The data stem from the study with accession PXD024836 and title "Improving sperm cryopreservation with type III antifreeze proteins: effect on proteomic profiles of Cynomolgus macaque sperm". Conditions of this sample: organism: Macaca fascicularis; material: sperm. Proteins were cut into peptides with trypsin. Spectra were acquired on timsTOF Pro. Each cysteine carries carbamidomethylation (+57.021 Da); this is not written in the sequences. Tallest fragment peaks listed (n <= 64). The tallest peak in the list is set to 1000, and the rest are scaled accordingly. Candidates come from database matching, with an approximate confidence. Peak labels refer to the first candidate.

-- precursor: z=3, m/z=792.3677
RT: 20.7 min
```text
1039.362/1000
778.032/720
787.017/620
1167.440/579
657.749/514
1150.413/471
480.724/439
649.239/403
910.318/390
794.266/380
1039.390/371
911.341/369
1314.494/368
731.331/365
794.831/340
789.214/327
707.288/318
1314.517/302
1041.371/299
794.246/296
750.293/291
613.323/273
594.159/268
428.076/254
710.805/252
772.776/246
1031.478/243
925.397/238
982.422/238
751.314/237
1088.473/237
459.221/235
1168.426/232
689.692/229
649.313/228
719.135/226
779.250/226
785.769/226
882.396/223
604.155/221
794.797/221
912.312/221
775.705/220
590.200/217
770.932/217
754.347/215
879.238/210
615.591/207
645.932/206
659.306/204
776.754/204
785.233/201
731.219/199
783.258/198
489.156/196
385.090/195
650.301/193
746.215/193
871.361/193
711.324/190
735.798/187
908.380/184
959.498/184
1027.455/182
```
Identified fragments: none made
First choice: none found
Neutral mass: 2374.081 Da